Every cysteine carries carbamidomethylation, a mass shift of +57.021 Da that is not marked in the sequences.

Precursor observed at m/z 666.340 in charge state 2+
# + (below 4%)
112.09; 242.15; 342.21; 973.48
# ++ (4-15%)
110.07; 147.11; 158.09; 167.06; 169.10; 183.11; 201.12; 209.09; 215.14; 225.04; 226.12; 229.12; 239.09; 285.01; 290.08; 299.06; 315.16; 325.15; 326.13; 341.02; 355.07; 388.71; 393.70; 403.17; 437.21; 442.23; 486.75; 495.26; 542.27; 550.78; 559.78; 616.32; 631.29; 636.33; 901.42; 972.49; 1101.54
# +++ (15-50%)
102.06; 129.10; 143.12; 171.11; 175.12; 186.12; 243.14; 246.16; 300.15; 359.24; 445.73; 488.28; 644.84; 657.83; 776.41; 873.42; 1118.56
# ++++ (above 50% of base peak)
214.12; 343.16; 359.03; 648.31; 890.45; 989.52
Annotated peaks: 175.12 y1 +R, 246.16 y2 +A, 359.24 y3 +I, 488.28 y4 +E, 648.31 y5 +C, 776.41 y6 +K, 388.71 y6^2, 890.45 y7 +N, 445.73 y7^2, 989.52 y8 +V, 495.26 y8^2, 1118.56 y9 +E, 559.78 y9^2, 616.32 y10^2 +L, 214.12 b2 +(carb)-GL, 343.16 b3 +E, 442.23 b4 +V, 158.09 y1-NH3, 631.29 y5-NH3, 873.42 y7-NH3, 437.21 y7-NH3^2, 972.49 y8-NH3, 486.75 y8-NH3^2, 1101.54 y9-NH3, 550.78 y9-H2O^2, 325.15 b3-H2O, 186.12 a2, 315.16 a3, 657.83 precursor-NH3^2, 201.12 internal EV-CO, 215.14 internal LE-CO, 229.12 internal EV, 243.14 internal LE, 290.08 internal CE, 403.17 internal CEI, 102.06 imm E, 112.09 imm R-NH3
ID: (carb)-GLEVNKCEIAR
ID confidence: secure, 99%
Explained intensity: 71%
Cleavages seen: 10 of 10
Species: Homo sapiens

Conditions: Sample source (organism): Homo sapiens. Proteins were subjected to digestion with trypsin. Fragmentation technique: HCD.